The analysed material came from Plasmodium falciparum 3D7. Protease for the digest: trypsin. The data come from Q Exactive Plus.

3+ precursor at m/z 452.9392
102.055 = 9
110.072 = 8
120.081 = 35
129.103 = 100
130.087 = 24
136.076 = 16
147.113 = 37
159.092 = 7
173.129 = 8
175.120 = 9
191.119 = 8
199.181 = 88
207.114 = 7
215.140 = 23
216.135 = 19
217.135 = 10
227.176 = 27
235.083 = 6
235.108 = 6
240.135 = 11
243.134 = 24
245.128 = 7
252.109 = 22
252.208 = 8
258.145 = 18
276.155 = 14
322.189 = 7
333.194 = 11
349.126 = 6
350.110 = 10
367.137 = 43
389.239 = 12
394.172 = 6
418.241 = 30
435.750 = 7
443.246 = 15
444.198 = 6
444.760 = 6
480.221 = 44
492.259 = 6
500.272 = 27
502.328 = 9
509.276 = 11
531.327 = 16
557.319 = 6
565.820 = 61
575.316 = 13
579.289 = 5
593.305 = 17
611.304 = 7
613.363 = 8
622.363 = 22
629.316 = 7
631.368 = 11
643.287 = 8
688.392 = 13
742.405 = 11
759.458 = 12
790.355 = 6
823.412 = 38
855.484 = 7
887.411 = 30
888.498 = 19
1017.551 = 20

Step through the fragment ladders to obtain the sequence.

The precursor, m/z 452.9392 with charge state 3+, has neutral mass 1355.796 Da.

y ladder (C-terminus first), start = water + proton (19.018):
y1 147.113: +128.095 = K
y2 276.155: +129.042 = E
y3 389.239: +113.084 = L/I
y4 502.328: +113.089 = L/I
y5 631.368: +129.040 = E
y6 759.458: +128.090 = K
y7 888.498: +129.040 = E
y8 1017.551: +129.053 = E
From the last y ion up to MH+: 339.25 = a gap, left open

In the b series, reading runs from the N-terminus and begins at a proton (1.007):
b2 227.176: +226.169 = tentatively L/I + L/I
b? 855.484: +628.308 = a gap, left open

The complement of y 1017.551 lies 113.08 from b 227.176: L/I

Putting the steps together: [226.169 Da]LEEKELLEK. This is not a full sequence. Read L as L or I.

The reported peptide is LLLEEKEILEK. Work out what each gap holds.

The gap of 226.169 is LL, calculated 226.168.
Its calculated mass is 1355.791 Da, and the precursor gives 1355.796.

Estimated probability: 99%
Annotated peaks: 147.113: y1; 276.155: y2; 389.239: y3; 502.328: y4; 631.368: y5; 759.458: y6; 888.498: y7; 444.760: y7 2+; 1017.551: y8; 509.276: y8 2+; 565.820: y9 2+; 622.363: y10 2+; 227.176: b2; 855.484: b7; 129.103: y1-H2O; 130.087: y1-NH3; 258.145: y2-H2O; 613.363: y5-H2O; 435.750: y7-H2O 2+; 500.272: y8-H2O 2+; 199.181: a2; 102.055: imm. E